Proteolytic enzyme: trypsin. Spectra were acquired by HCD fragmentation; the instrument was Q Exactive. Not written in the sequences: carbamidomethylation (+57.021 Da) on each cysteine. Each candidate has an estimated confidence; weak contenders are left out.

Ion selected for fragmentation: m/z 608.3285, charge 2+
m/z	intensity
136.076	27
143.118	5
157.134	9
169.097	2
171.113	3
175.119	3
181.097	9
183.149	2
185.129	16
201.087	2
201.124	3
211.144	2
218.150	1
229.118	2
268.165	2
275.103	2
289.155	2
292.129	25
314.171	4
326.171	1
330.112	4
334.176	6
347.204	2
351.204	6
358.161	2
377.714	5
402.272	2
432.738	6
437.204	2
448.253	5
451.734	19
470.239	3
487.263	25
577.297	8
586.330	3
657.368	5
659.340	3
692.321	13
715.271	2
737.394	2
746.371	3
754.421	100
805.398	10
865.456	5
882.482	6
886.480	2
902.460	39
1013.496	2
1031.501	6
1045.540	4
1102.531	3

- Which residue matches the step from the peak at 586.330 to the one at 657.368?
  The residue mass of alanine (A) is 71.037, which matches the gap of 71.038.

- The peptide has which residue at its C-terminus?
  Arginine (R).

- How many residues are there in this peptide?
  11 residues long.

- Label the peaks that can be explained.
  136.076 immonium Y
143.118 a2
169.097 internal PA
171.113 b2
175.119 y1
268.165 internal PAV
292.129 internal YQ
334.176 b3
377.714 y7(2+)
432.738 y8-H2O(2+)
470.239 y4-NH3
487.263 y4
586.330 y5
657.368 y6
737.394 y7-NH3
754.421 y7
865.456 y8-NH3
882.482 y8
1045.540 y9

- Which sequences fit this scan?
  1) GIYQPAVPQSR | almost certain

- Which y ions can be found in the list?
  y1, y4, y5, y6, y7, y8 and y9.

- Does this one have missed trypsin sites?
  Missed cleavages: none.

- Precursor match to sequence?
  Theoretical m/z = 608.3277, thus error = +1.4 ppm.